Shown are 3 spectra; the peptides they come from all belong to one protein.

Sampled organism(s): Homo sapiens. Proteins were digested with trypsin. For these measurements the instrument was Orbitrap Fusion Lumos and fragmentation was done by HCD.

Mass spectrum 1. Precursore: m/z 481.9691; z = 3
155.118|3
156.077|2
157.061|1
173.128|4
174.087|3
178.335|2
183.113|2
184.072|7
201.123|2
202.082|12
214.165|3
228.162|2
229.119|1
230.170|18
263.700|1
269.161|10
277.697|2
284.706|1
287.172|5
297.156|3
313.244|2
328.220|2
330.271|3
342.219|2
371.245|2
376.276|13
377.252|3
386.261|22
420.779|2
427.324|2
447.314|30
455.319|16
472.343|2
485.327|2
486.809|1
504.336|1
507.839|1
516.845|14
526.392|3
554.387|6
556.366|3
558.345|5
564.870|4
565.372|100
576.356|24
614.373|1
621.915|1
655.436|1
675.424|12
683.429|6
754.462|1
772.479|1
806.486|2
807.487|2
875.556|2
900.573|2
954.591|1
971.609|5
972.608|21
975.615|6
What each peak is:
173.128,int(SL-CO)
174.087,a3
183.113,int(SL-H2O)
184.072,b3-H2O
201.123,int(SL)
202.082,b3
229.119,int(VE)
230.170,tag ion
297.156,b4-H2O
376.276,y1
427.324,int(PK(tmt)-CO)
447.314,y2
455.319,int(PK(tmt))
507.839,y5-H2O²⁺
516.845,y5²⁺
554.387,int(PK(tmt)V)
556.366,y6-H2O²⁺
558.345,y3-H2O
565.372,y6²⁺
576.356,y3
621.915,y7²⁺
655.436,int(SLPK(tmt))
675.424,y4
683.429,int(PK(tmt)VE)
754.462,int(PK(tmt)VEA)
Best hit: GGSLPK(tmt)VEAK(tmt) - 99%

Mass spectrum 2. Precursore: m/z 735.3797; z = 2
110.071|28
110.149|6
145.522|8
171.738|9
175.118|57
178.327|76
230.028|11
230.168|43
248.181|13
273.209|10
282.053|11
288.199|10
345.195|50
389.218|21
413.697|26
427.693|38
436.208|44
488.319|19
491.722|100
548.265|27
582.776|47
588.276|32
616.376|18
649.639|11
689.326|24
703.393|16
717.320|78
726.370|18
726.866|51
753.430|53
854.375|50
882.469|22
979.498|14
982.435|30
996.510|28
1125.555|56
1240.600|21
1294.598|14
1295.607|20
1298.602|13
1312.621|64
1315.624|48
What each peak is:
110.071,imm(H)
175.118,y1
230.168,tag ion
288.199,y2
345.195,b1
427.693,b5²⁺
488.319,y4
491.722,b6²⁺
548.265,b7²⁺
582.776,b8-H2O²⁺
588.276,b3
616.376,y5
689.326,a4
717.320,b4
726.370,p-H2O²⁺
726.866,p-NH3²⁺
753.430,y6
854.375,b5
882.469,y7
979.498,y8-NH3
982.435,b6
996.510,y8
1125.555,y9
Best hit: (tmt)-DENEHQLSLR - 99%

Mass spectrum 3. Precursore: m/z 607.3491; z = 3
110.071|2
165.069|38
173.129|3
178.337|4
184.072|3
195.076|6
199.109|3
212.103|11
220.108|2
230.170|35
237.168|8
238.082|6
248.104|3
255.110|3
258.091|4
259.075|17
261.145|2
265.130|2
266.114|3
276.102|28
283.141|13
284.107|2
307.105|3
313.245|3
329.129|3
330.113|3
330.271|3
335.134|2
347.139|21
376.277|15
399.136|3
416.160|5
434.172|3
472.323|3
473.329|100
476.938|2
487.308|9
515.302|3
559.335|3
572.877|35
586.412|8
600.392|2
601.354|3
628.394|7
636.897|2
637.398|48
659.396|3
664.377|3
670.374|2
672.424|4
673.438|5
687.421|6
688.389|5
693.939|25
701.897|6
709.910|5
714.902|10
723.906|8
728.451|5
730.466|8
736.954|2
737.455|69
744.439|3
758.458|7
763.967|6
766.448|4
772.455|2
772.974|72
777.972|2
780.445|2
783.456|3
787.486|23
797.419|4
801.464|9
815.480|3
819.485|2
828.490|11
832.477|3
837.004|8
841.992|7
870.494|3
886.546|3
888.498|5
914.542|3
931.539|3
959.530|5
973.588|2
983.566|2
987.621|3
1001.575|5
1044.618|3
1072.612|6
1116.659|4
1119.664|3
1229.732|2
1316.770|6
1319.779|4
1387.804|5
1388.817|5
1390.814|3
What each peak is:
212.103,b2-CH4SO
230.170,tag ion
237.168,y2²⁺
248.104,a2
258.091,b2-H2O
259.075,b2-NH3
276.102,b2
283.141,b3-CH4SO
329.129,b3-H2O
330.113,b3-NH3
347.139,b3
376.277,y1
416.160,b4-H2O
434.172,b4
473.329,y2
487.308,int(EK(tmt))
572.877,y7²⁺
586.412,y3
600.392,int(IEK(tmt))
601.354,int(EK(tmt)GG)
628.394,y8-H2O²⁺
637.398,y8²⁺
673.438,y4
687.421,int(SIEK(tmt))
693.939,y9²⁺
728.451,y10-H2O²⁺
730.466,y5
737.455,y10²⁺
763.967,y11-H2O²⁺
772.974,y11²⁺
787.486,y6
828.490,y12-NH3²⁺
837.004,y12²⁺
Best hit: M(ox)QASIEK(tmt)GGSLPK(tmt) - 99%

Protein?
Nucleophosmin (NPM1, P06748).

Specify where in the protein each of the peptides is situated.
DENEHQLSLR (36-45), MQASIEKGGSLPK (251-263), GGSLPKVEAK (258-267).

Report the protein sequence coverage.
The peptides include 27 of the 294 residues of the protein (9%).